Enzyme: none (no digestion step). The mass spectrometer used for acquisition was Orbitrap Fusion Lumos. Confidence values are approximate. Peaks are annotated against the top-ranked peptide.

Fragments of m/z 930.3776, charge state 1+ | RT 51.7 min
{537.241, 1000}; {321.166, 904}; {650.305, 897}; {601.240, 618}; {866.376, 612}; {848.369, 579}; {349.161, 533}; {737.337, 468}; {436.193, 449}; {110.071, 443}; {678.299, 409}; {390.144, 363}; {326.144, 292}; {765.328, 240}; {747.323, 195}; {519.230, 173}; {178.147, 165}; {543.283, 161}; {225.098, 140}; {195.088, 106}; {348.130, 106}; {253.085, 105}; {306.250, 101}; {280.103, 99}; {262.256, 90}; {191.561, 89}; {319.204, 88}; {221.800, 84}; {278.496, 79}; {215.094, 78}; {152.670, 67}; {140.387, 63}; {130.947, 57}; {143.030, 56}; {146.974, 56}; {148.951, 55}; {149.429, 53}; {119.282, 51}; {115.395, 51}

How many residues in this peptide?
9 residues.

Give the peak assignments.
- y6-64, 537.241
- a7, 650.305
- y6, 601.240
- precursor-64, 866.376
- int(PGGH), 349.161
- a8, 737.337
- int(PGGHS), 436.193
- immonium H, 110.071
- b7, 678.299
- y3, 390.144
- y3-64, 326.144
- b8, 765.328
- b8-18, 747.323
- y2, 253.085

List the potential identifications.
[Gln->pyro-Glu]-QAFPGGHSM[Oxidation]
Estimated probability: 0.99

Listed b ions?
b7 and b8.

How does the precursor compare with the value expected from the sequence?
Calculated m/z: 930.3774; error: +0.2 ppm.

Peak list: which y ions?
y2, y3 and y6.